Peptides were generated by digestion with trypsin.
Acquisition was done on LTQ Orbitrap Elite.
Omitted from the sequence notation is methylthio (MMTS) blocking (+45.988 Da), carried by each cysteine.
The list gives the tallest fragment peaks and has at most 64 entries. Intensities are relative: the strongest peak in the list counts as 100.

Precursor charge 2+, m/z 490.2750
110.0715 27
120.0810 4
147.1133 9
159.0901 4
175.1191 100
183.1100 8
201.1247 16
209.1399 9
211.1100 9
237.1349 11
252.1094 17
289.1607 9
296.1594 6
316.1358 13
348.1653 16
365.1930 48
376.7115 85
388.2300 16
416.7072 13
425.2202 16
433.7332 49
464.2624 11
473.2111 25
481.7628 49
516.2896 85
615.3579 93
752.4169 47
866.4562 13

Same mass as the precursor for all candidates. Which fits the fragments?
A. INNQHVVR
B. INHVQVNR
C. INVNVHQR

B, INHVQVNR. The b and y ions that match come to 5 for A, 11 for B and 5 for C.

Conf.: 99%
Peak labels: 175.1191 -> y1; 615.3579 -> y5; 516.2896 -> y4; 376.7115 -> y6 2+; 481.7628 -> parent-NH3 2+; 433.7332 -> y7 2+; 365.1930 -> b3; 752.4169 -> y6; 110.0715 -> H immonium; 252.1094 -> internal NH; 388.2300 -> y3; 425.2202 -> y7-NH3 2+; 348.1653 -> b3-NH3; 866.4562 -> y7; 237.1349 -> internal HV; 464.2624 -> b4; 289.1607 -> y2; 211.1100 -> b2-NH3; 209.1399 -> internal HV-CO